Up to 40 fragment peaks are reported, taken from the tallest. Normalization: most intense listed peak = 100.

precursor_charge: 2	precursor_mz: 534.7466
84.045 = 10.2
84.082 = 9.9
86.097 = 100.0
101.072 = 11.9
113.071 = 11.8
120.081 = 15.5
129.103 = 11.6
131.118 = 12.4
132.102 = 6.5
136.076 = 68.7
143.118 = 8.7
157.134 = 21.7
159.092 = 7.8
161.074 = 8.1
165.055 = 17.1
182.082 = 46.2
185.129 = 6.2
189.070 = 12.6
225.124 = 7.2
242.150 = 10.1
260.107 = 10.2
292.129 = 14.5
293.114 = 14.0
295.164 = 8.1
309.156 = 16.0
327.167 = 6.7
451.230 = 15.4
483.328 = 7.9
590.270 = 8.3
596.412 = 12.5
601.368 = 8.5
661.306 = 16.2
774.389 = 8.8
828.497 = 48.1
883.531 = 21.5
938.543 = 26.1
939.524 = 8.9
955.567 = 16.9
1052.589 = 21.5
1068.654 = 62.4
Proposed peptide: GMAAMPQTVY
Confidence: good
Modified residues: none
Chemical formula: C46H73N11O14S2
Precursor error: +0.6 ppm
Backbone bonds with an ion: 3 of 9
Protein: Stromal membrane-associated protein 2 (SMAP2, Q8WU79)
Position in protein: 365-374
Protein's organism: Homo sapiens
Residues the ladder does not order: G1-M2, A4-V9
Fragment ions: Q-NH3 immonium 84.045, Q immonium 101.072, Y immonium 136.076, a2 161.074, y1 182.082, b2 189.070, b3 260.107, int. PQT-H2O 309.156, int. PQT 327.167, y5-NH3 590.270

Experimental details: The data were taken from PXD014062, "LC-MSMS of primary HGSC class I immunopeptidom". organism=Homo sapiens. The sample: material: ovarian tumor tissue; clinical group: high-grade serous ovarian carcinoma; extract: MHC class I immunoprecipitated peptides (W6/32). These are peptides measured without any protease digest. Acquisition instrument: Q Exactive HF.